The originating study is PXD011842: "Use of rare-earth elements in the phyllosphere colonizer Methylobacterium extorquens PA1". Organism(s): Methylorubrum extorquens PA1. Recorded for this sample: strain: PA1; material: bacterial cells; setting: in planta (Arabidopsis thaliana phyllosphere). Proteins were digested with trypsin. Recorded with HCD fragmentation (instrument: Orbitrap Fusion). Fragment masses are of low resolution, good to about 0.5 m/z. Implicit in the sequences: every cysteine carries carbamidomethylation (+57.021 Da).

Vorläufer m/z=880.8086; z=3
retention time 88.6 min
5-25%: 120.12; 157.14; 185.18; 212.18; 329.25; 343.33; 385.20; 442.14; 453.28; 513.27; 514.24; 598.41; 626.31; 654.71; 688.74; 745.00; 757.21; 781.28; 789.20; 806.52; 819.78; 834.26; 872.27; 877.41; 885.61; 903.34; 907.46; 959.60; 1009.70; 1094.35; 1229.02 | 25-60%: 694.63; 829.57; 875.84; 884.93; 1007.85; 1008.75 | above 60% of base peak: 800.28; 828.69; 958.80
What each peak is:
120.12 → immonium F
157.14 → a2
185.18 → b2
385.20 → b4
513.27 → b6
626.31 → b7
694.63 → y14++
800.28 → y16++
828.69 → y17++
884.93 → y18++
907.46 → y8
958.80 → y19++
1007.85 → y20++
1229.02 → y25++
Potential peptides:
* ALAEAGIVFIGPNPGAIAAMGDKIESK (confidence 90%)
PTMs: none | Elemental formula: C118H194N30O36S | Monoisotopic mass: 2639.3993 Da | Error: +1.8 ppm | Matched intensity: 50% | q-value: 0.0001 | Neutral mass: 2639.404 Da | Order not shown by the fragments: A1-L2, A3-E4, A5-G6, P12-N13, P14-A19, M20-K27